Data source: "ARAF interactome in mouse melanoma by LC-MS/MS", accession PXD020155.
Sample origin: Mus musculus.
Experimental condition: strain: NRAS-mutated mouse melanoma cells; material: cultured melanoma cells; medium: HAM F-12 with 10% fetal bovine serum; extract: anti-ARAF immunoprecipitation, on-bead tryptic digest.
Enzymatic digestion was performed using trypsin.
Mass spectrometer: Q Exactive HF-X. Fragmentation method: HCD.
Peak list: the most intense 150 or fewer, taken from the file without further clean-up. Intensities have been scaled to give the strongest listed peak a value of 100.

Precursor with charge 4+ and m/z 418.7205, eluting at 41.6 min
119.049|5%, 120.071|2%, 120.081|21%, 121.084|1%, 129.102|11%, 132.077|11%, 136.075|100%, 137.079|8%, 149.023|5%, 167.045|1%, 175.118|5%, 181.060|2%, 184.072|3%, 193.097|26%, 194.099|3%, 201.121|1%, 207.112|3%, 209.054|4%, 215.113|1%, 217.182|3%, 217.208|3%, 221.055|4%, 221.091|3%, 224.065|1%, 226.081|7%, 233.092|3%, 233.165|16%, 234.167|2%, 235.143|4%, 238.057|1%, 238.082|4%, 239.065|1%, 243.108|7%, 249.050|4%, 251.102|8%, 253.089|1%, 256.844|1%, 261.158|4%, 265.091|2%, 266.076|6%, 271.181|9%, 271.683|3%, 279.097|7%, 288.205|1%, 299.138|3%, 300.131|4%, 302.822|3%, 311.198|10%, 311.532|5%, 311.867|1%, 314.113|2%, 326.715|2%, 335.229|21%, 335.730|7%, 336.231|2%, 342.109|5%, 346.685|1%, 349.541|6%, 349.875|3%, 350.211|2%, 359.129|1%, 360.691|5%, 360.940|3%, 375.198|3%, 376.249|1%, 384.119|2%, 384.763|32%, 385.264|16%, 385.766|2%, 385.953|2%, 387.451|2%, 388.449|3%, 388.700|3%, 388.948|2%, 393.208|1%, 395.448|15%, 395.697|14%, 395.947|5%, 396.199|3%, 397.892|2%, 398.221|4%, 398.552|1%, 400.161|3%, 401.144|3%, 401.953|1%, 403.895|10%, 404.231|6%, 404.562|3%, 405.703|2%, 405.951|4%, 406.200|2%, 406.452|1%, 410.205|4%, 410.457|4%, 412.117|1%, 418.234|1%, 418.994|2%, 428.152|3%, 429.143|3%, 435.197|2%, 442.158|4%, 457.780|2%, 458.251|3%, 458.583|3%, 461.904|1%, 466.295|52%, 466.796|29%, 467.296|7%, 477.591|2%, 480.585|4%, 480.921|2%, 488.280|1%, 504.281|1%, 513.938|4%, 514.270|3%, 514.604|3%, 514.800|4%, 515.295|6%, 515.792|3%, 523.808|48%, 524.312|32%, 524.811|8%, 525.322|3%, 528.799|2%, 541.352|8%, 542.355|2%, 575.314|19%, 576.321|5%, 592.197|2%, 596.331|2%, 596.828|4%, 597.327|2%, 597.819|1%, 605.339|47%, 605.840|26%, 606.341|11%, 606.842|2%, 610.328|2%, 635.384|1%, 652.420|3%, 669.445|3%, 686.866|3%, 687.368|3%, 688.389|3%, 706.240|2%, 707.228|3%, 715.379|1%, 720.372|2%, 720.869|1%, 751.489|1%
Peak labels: 175.118 is y1 +R, 288.205 is y2 +L, 541.352 is y4 +PR, 271.181 is y4^2, 669.445 is y5 +K, 335.229 is y5^2, 384.763 is y6^2 +V, 256.844 is y6^3, 466.295 is y7^2 +Y, 311.198 is y7^3, 523.808 is y8^2 +D, 349.541 is y8^3, 605.339 is y9^2 +Y, 403.895 is y9^3, 686.866 is y10^2 +Y, 458.251 is y10^3, 715.379 is y11^2 +G, 243.108 is b2 +NQ, 300.131 is b3 +G, 652.420 is y5-NH3, 326.715 is y5-NH3^2, 751.489 is y6-NH3, 376.249 is y6-NH3^2, 457.780 is y7-NH3^2, 514.800 is y8-H2O^2, 515.295 is y8-NH3^2, 596.331 is y9-H2O^2, 596.828 is y9-NH3^2, 226.081 is b2-NH3, 215.113 is a2, 193.097 is int(GY-CO), 221.091 is int(GY), 251.102 is int(YD-CO), 279.097 is int(YD), 442.158 is int(YYD), 136.075 is imm(Y), 137.079 is imm(Y) iso1, 194.099 is int(GY-CO) iso1, 271.683 is y4^2 iso1, 311.532 is y7^3 iso1, 311.867 is y7^3 iso2, 335.730 is y5^2 iso1, 336.231 is y5^2 iso2, 349.875 is y8^3 iso1, 350.211 is y8^3 iso2, 385.264 is y6^2 iso1, 385.766 is y6^2 iso2, 404.231 is y9^3 iso1, 404.562 is y9^3 iso2, 458.583 is y10^3 iso1, 466.796 is y7^2 iso1, 467.296 is y7^2 iso2, 524.312 is y8^2 iso1, 524.811 is y8^2 iso2, 542.355 is y4 iso1, 597.327 is y9-NH3^2 iso1, 605.840 is y9^2 iso1, 606.341 is y9^2 iso2, 606.842 is y9^2 iso3, 687.368 is y10^2 iso1
Top candidate: NQGYYDYVKPRLR [0.99]
Elemental formula: C76H114N22O21 | Matched intensity: 67% | Bond coverage: 10 of 12 | Protein: 2-oxoglutarate dehydrogenase complex component E1 (Ogdh, Q60597) | Location: 962-974 | Organism: Mus musculus